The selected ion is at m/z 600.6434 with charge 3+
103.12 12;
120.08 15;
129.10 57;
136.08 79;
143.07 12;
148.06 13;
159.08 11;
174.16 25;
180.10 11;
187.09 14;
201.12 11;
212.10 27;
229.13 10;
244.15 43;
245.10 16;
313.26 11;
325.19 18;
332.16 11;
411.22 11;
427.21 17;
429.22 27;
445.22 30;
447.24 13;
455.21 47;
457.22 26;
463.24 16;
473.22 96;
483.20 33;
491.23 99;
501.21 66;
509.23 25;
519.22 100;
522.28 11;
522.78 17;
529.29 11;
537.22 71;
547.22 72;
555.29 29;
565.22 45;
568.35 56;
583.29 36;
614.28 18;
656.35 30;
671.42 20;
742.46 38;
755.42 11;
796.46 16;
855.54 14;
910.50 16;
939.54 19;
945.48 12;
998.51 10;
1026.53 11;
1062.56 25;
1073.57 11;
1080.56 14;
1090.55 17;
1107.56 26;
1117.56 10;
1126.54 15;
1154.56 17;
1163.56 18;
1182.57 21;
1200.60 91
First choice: IANGEEIYNDLPNLPK - highly likely
Mods: none
Chemical formula: C80H126N20O27
Matched intensity: 15%
Cleavages seen: 5 of 15
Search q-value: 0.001
Precursor neutral mass: 1798.908 Da
Marked peaks:
103.12 12 = ?;
120.08 15 = ?;
129.10 57 = y1-H2O;
136.08 79 = imm(Y);
143.07 12 = ?;
148.06 13 = ?;
159.08 11 = ?;
174.16 25 = ?;
180.10 11 = ?;
187.09 14 = ?;
201.12 11 = ?;
212.10 27 = ?;
229.13 10 = ?;
244.15 43 = ?;
245.10 16 = ?;
313.26 11 = ?;
325.19 18 = ?;
332.16 11 = ?;
411.22 11 = ?;
427.21 17 = ?;
429.22 27 = ?;
445.22 30 = ?;
447.24 13 = y8-NH3²⁺;
455.21 47 = ?;
457.22 26 = ?;
463.24 16 = ?;
473.22 96 = ?;
483.20 33 = ?;
491.23 99 = ?;
501.21 66 = ?;
509.23 25 = ?;
519.22 100 = ?;
522.28 11 = ?;
522.78 17 = ?;
529.29 11 = ?;
537.22 71 = ?;
547.22 72 = ?;
555.29 29 = ?;
565.22 45 = ?;
568.35 56 = y5;
583.29 36 = ?;
614.28 18 = b6;
656.35 30 = ?;
671.42 20 = ?;
742.46 38 = ?;
755.42 11 = ?;
796.46 16 = y7;
855.54 14 = ?;
910.50 16 = y8;
939.54 19 = ?;
945.48 12 = ?;
998.51 10 = ?;
1026.53 11 = ?;
1062.56 25 = ?;
1073.57 11 = y9;
1080.56 14 = ?;
1090.55 17 = ?;
1107.56 26 = ?;
1117.56 10 = ?;
1126.54 15 = ?;
1154.56 17 = ?;
1163.56 18 = ?;
1182.57 21 = ?;
1200.60 91 = ?

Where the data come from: The proteins had been digested by trypsin.